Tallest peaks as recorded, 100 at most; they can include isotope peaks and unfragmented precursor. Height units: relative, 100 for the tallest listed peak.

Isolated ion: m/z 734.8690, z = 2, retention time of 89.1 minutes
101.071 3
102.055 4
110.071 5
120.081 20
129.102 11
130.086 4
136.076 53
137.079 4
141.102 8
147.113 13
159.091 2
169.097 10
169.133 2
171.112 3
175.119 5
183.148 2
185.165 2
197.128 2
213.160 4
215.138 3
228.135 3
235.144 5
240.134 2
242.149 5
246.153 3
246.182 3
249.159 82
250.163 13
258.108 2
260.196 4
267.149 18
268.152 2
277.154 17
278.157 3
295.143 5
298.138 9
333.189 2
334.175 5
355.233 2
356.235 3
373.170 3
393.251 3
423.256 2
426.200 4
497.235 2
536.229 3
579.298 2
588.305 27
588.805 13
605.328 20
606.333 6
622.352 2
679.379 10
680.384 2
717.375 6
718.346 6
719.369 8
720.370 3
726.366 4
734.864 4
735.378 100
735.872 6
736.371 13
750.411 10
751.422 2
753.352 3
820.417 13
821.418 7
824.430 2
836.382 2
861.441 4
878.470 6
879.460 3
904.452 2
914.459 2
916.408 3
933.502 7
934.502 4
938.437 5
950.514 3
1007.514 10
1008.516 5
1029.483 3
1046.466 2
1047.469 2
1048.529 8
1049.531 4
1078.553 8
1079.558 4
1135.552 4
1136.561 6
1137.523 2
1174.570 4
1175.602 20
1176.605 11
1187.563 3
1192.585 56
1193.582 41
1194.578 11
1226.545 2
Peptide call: YIGSDLTNPDFVK, confident
Modifications: none | Calculated mass: 1467.7246 Da | Error: -0.8 ppm | Share of listed intensity explained: 53% | Backbone bonds with an ion: 10 of 12 | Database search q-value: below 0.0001 | Observed mass: 1467.723 Da
Fragment annotation: 120.081 imm(F) | 129.102 y1-H2O | 130.086 y1-NH3 | 136.076 imm(Y) | 137.079 imm(Y) iso1 | 147.113 y1 | 171.112 int(IG) | 197.128 int(LT-H2O) | 215.138 int(LT) | 246.182 y2 | 249.159 a2 | 250.163 a2 iso1 | 277.154 b2 | 278.157 b2 iso1 | 334.175 b3 | 373.170 int(IGSD) | 393.251 y3 | 536.229 b5 | 588.305 y5-NH3 | 605.328 y5 | 606.333 y5 iso1 | 719.369 y6 | 720.370 y6 iso1 | 734.864 parent²⁺ | 820.417 y7 | 821.418 y7 iso1 | 933.502 y8 | 934.502 y8 iso1 | 1048.529 y9 | 1049.531 y9 iso1 | 1135.552 y10 | 1174.570 y11-H2O | 1192.585 y11 | 1193.582 y11 iso1 | 1194.578 y11 iso2

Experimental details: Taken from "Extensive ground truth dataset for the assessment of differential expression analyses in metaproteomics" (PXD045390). The digest was prepared with trypsin. How were the spectra acquired? On Orbitrap Exploris 480, using HCD.